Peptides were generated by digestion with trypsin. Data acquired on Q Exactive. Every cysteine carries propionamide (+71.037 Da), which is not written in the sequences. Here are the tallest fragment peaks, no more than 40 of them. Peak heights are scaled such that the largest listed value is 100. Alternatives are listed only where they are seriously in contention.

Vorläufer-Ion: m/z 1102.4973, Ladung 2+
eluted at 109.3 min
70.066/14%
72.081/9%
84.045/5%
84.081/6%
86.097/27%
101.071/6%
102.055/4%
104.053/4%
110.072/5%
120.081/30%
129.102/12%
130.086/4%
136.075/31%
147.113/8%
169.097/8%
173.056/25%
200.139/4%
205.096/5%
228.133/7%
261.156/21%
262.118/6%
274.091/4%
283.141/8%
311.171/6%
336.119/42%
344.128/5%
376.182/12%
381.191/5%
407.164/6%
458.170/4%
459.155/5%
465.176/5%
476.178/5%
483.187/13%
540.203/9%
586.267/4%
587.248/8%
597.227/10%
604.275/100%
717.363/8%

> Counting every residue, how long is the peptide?
It has 19 residues.

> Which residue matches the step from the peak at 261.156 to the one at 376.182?
It works out to 115.026, which fits aspartate (D) (residue mass 115.027).

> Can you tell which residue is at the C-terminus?
Lysine (K).

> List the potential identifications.
(carb)-EYFGGFGEVESIELPMDNK
Chance of being right: 0.90

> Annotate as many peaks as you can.
70.066 → immonium P
72.081 → immonium V
84.045 → immonium E-H2O
84.081 → immonium K-NH3
86.097 → immonium L/I
102.055 → immonium E
104.053 → immonium M
120.081 → immonium F
129.102 → y1-H2O
130.086 → y1-NH3
136.075 → immonium Y
147.113 → y1
173.056 → b1
205.096 → int(FG)
261.156 → y2
262.118 → int(FGG)
336.119 → b2
344.128 → int(PMD)
376.182 → y3
458.170 → int(PMDN)
465.176 → b3-H2O
483.187 → b3
540.203 → b4
586.267 → y5-H2O
587.248 → y5-NH3
597.227 → b5
604.275 → y5
717.363 → y6

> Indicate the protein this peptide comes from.
Heterogeneous nuclear ribonucleoprotein D0 (HNRNPD, Q14103), residues 200 to 218.

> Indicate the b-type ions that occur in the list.
b1, b2, b3, b4 and b5.